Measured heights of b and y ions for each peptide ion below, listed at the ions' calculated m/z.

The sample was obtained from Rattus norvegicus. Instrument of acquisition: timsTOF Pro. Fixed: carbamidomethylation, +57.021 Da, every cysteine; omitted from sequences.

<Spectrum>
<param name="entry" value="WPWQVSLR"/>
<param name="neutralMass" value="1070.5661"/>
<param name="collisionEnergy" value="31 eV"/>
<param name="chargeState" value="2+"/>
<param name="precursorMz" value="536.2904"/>
<masses>375.235 474.303 602.362 788.441 885.494</masses>
<heights>100.0 98.1 83.3 42.6 18.5</heights>
<ann>"y3" "y4" "y5" "y6" "y7"</ann>
</Spectrum>

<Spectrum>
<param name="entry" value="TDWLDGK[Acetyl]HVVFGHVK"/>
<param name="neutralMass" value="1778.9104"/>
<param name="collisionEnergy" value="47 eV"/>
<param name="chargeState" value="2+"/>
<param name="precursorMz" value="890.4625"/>
<masses>217.082 246.181 383.240 403.161 440.262 516.245 587.330 631.272 686.398 688.294 785.467 858.399 922.526 995.458 1092.631 1094.526 1149.653 1193.595 1264.680 1340.663 1377.764 1397.685 1534.744</masses>
<heights>39.4 50.0 56.5 100.0 65.6 35.3 76.2 41.0 39.4 20.5 59.0 54.1 54.1 53.3 27.9 41.0 25.4 59.8 60.6 26.2 47.5 59.0 17.2</heights>
<ann>"b2" "y2" "y3" "b3" "y4" "b4" "y5" "b5" "y6" "b6" "y7" "b7" "y8" "b8" "y9" "b9" "y10" "b10" "y11" "b11" "y12" "b12" "b13"</ann>
</Spectrum>

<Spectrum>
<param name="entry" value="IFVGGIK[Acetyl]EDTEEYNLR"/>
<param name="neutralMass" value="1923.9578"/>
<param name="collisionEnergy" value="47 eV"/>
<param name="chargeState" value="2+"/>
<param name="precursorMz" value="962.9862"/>
<masses>261.160 360.228 402.246 417.250 474.271 565.309 587.355 694.352 757.461 823.394 886.503 924.442 1001.530 1039.469 1102.578 1168.512 1231.620 1338.617 1451.701 1523.726 1565.744</masses>
<heights>43.5 63.5 48.7 52.2 76.5 60.0 53.0 79.2 21.7 48.7 40.9 100.0 18.3 40.0 77.4 46.1 27.8 53.9 7.8 36.5 7.8</heights>
<ann>"b2" "b3" "y3" "b4" "b5" "y4" "b6" "y5" "b7" "y6" "b8" "y7" "b9" "y8" "b10" "y9" "b11" "y10" "y11" "b13" "y13"</ann>
</Spectrum>

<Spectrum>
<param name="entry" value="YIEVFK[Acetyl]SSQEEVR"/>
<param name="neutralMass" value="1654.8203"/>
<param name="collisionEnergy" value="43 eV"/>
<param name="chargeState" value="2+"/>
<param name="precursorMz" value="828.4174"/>
<masses>274.187 277.155 403.230 406.197 505.266 532.273 652.334 660.331 747.363 822.440 834.395 909.472 1004.501 1124.562 1151.569 1250.638 1253.605 1379.680</masses>
<heights>25.6 64.2 56.1 100.0 46.8 21.9 25.6 13.0 70.8 23.6 74.8 22.4 37.4 14.6 44.3 21.1 7.7 17.1</heights>
<ann>"y2" "b2" "y3" "b3" "b4" "y4" "b5" "y5" "y6" "b6" "y7" "b7" "y8" "b9" "y9" "y10" "b10" "y11"</ann>
</Spectrum>

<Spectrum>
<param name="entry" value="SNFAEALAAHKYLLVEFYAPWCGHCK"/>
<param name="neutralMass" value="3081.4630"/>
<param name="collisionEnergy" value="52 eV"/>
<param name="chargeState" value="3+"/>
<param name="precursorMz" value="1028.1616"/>
<masses>307.143 349.151 420.188 501.224 549.230 620.267 661.254 663.281 733.352 804.389 847.334 1012.485 1140.048 1175.567</masses>
<heights>58.5 68.1 93.6 93.6 75.5 58.5 100.0 24.5 42.6 10.6 53.2 62.7 39.4 61.7</heights>
<ann>"y2" "b3" "b4" "y4" "b5" "b6" "y5" "y10++" "b7" "b8" "y6" "b10" "y18++" "y19++"</ann>
</Spectrum>

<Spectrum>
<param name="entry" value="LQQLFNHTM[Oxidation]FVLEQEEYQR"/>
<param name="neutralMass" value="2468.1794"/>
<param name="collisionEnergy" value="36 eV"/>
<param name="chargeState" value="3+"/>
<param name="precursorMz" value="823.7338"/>
<masses>370.208 426.696 466.241 483.293 595.283 630.361 670.828 688.345 724.326 744.404 744.887 809.408 852.385 873.438 920.420 937.959 981.427 993.954 1002.480 1050.496 1084.012 1094.511 1114.526</masses>
<heights>67.8 69.8 100.0 62.4 45.0 85.9 34.2 43.6 28.9 34.2 39.6 14.8 37.6 79.9 81.2 51.0 42.3 41.6 41.6 40.9 36.2 30.9 77.8</heights>
<ann>"b3" "y6++" "y3" "b4" "y4" "b5" "y10++" "b11++" "y5" "b6" "b12++" "b13++" "y6" "b14++" "y14++" "b15++" "y7" "y15++" "b16++" "y16++" "b17++" "y8" "y17++"</ann>
</Spectrum>

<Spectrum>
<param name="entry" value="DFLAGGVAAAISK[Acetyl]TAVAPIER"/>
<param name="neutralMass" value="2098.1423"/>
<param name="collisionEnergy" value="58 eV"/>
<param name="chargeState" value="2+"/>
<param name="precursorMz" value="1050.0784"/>
<masses>263.103 376.187 417.246 447.224 504.245 514.298 561.267 585.336 660.335 684.404 731.372 755.441 802.409 856.489 873.446 986.531 1026.594 1073.563 1113.626 1226.710 1297.747 1368.785 1439.822 1514.821 1538.890 1652.933</masses>
<heights>40.7 68.8 35.3 72.5 47.9 97.6 47.3 74.3 74.9 100.0 74.3 29.3 65.9 79.6 53.9 37.1 21.6 38.3 53.9 14.4 56.9 27.5 21.0 24.0 13.8 6.0</heights>
<ann>"b2" "b3" "y3" "b4" "b5" "y4" "b6" "y5" "b7" "y6" "b8" "y7" "b9" "y8" "b10" "b11" "y9" "b12" "y10" "y11" "y12" "y13" "y14" "b16" "y15" "y17"</ann>
</Spectrum>

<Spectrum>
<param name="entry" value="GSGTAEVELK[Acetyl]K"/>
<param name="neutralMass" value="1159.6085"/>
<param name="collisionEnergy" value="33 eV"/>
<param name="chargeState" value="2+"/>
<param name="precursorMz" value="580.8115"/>
<masses>202.082 303.130 317.218 374.167 430.302 559.345 602.278 658.413 731.321 787.456 844.405 858.493 959.541 1014.510 1016.562</masses>
<heights>51.5 59.7 89.5 58.5 81.9 100.0 43.8 81.9 22.2 91.2 53.2 99.4 17.0 31.6 29.8</heights>
<ann>"b3" "b4" "y2" "b5" "y3" "y4" "b7" "y5" "b8" "y6" "b9" "y7" "y8" "b10" "y9"</ann>
</Spectrum>

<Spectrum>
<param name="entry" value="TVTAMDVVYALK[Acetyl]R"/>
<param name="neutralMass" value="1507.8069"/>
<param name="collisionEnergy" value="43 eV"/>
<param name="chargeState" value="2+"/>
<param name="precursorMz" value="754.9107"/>
<masses>201.123 302.171 345.224 373.208 458.309 504.249 529.346 619.276 692.409 718.344 791.477 817.412 890.546 1005.573 1136.613 1207.650 1308.698</masses>
<heights>11.6 17.8 12.4 15.2 20.4 11.1 46.9 18.8 100.0 24.8 67.0 9.6 50.6 70.2 18.9 19.5 14.6</heights>
<ann>"b2" "b3" "y2" "b4" "y3" "b5" "y4" "b6" "y5" "b7" "y6" "b8" "y7" "y8" "y9" "y10" "y11"</ann>
</Spectrum>

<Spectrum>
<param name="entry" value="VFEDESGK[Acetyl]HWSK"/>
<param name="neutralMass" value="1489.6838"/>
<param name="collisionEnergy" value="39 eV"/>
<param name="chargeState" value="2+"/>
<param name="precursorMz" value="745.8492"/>
<masses>234.145 247.144 376.187 420.224 491.214 557.283 620.256 707.288 727.389 784.410 871.442 934.415 1000.485 1071.474 1115.512 1244.554 1257.553 1391.623</masses>
<heights>65.7 86.1 9.3 52.8 46.3 82.4 46.3 37.0 51.9 35.2 100.0 36.1 41.7 59.3 73.1 59.3 45.4 9.3</heights>
<ann>"y2" "b2" "b3" "y3" "b4" "y4" "b5" "b6" "y5" "y6" "y7" "b8" "y8" "b9" "y9" "y10" "b10" "y11"</ann>
</Spectrum>

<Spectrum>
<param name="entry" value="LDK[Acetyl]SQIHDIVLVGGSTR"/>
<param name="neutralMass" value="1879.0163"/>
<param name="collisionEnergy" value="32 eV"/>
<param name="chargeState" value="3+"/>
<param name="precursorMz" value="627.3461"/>
<masses>229.118 276.167 288.659 345.201 363.199 399.224 420.220 432.732 477.242 486.256 490.246 546.788 576.310 577.320 596.322 614.314 633.862 652.864 689.394 697.891 702.398 727.398 730.909 741.407 788.462 826.460 864.457 883.973 901.547 979.484 1016.573 1092.568 1153.632 1191.637 1304.721</masses>
<heights>17.5 9.2 3.0 7.9 14.7 19.6 20.2 5.2 100.0 4.4 18.5 30.7 74.2 29.8 59.5 7.3 6.0 6.9 66.3 7.4 8.2 9.9 5.3 24.9 17.0 17.7 7.0 30.6 14.4 12.8 11.9 6.8 3.9 12.3 5.2</heights>
<ann>"b2" "y2" "y6++" "y7++" "y3" "b3" "y4" "b7++" "y5" "b4" "b8++" "b9++" "y6" "y11++" "b10++" "b5" "y12++" "b11++" "y7" "y13++" "b12++" "b6" "b13++" "y14++" "y8" "y15++" "b7" "y16++" "y9" "b8" "y10" "b9" "y11" "b10" "b11"</ann>
</Spectrum>

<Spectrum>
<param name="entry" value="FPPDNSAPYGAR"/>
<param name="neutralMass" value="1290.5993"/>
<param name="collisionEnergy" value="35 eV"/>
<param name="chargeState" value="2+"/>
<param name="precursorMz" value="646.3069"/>
<masses>245.128 563.294 634.331 721.363 835.406 950.433 1047.485</masses>
<heights>55.9 42.5 50.4 17.3 81.1 44.9 100.0</heights>
<ann>"b2" "y5" "y6" "y7" "y8" "y9" "y10"</ann>
</Spectrum>

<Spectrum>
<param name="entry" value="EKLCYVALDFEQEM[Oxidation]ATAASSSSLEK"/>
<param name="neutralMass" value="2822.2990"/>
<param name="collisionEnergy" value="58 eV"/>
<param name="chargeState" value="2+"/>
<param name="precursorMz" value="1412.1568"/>
<masses>531.260 650.336 793.391 808.405 879.442 977.512 980.490 1051.527 1239.608</masses>
<heights>57.1 42.8 76.6 62.4 63.6 100.0 83.1 68.8 79.2</heights>
<ann>"b4" "y6" "b6" "y8" "y9" "b8" "y10" "y11" "b10"</ann>
</Spectrum>

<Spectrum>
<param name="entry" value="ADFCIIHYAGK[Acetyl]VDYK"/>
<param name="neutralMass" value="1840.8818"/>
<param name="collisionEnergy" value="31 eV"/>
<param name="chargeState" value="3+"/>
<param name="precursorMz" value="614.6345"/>
<masses>310.176 334.140 425.203 493.253 494.170 510.734 524.271 561.783 607.254 618.325 659.816 674.867 694.377 751.398 754.882 822.436 828.416 857.397 885.930 985.499 1091.498 1122.558 1148.519 1235.642 1348.726</masses>
<heights>32.0 62.4 61.9 41.7 24.7 33.0 33.0 95.9 20.6 83.0 38.1 66.5 19.6 38.1 100.0 46.4 69.1 45.9 45.9 27.3 10.3 40.7 13.4 17.5 12.4</heights>
<ann>"y2" "b3" "y3" "y8++" "b4" "b8++" "y4" "y9++" "b5" "y10++" "b11++" "y11++" "y5" "y6" "y12++" "y7" "y13++" "b7" "y14++" "y8" "b9" "y9" "b10" "y10" "y11"</ann>
</Spectrum>